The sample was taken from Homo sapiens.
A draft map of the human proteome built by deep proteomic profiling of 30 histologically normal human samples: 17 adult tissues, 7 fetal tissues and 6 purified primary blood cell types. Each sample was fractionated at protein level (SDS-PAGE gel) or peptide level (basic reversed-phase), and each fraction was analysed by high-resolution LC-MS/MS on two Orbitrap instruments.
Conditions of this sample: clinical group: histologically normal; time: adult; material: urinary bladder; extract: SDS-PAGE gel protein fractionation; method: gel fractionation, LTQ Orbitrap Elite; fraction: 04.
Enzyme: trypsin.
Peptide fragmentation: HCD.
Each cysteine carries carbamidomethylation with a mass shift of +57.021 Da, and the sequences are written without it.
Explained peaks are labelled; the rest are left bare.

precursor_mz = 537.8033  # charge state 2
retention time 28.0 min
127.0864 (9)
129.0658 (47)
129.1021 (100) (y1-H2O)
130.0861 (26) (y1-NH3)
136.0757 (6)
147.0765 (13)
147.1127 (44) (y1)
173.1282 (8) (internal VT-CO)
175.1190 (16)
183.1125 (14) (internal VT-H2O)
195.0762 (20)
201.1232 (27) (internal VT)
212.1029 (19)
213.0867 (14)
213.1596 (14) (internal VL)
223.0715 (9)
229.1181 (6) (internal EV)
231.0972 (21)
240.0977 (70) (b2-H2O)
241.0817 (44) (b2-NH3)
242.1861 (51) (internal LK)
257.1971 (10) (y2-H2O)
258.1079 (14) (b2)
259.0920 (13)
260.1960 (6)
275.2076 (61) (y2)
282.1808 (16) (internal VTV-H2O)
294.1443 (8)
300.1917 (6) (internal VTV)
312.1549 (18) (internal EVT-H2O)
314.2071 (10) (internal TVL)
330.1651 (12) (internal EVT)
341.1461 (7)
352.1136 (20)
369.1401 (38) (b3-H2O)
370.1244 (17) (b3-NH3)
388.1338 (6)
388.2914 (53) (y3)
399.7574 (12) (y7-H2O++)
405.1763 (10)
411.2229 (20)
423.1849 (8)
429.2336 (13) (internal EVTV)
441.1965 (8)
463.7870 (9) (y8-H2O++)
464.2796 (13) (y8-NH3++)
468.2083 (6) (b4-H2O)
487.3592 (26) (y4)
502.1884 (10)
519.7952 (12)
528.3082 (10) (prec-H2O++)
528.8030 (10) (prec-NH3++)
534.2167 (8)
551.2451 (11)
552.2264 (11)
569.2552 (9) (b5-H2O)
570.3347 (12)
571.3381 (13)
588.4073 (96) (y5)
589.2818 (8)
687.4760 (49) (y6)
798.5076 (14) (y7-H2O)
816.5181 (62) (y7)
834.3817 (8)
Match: EQEVTVLKK as its M+1 isotope - 75%; or EQ(+0.98)EVTVLKK - 15%
Either deamidation, or the instrument picked a heavier isotope.
Source protein: Myosin-11 (MYH11, P35749) | Location: 1173-1181 | Protein's organism: Homo sapiens | Neutral mass: 1073.592 Da (M+1 peak)